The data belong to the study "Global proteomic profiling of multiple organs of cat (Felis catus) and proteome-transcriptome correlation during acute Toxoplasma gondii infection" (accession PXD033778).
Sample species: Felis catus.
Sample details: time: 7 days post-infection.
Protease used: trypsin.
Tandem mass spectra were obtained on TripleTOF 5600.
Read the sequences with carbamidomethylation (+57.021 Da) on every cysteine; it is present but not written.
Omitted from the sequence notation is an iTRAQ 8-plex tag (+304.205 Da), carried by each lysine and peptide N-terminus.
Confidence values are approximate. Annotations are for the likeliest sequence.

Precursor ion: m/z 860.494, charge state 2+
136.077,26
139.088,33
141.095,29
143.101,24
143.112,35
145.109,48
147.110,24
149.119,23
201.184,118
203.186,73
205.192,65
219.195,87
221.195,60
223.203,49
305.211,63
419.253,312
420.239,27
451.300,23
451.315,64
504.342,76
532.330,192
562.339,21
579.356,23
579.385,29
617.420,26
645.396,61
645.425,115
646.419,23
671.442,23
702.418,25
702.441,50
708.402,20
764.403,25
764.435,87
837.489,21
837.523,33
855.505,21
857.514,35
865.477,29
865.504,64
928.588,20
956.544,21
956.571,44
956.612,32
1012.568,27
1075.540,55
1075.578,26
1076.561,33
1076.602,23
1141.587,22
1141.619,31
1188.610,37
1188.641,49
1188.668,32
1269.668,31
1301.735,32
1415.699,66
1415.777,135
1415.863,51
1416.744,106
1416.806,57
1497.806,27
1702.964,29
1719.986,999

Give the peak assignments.
- 1719.986: prec
- 419.253: b1
- 532.330: b2
- 645.425: b3
- 504.342: a2
- 451.315: y1
- 865.504: b5
- 305.211: tag ion
- 702.441: b4
- 1188.668: y7
- 1301.735: y8
- 1269.668: b8
- 1141.619: b7
- 579.385: y2
- 1012.568: b6
- 1075.578: y6
- 617.420: a3
- 136.077: immonium Y
- 562.339: y2-NH3
- 855.505: y4
- 837.489: y4-H2O

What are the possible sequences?
1. NIIGYFEQK: near certain, 99%

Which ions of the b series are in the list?
b1, b2, b3, b4, b5, b6, b7 and b8.

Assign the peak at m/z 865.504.
m/z 865.504 = b5; the first 5 residues (NIIGY), charge 1+.

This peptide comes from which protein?
Endoplasmic reticulum protein 44 (ERP44, A0ABI7X669), residues 241 to 249.

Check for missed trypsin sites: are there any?
None.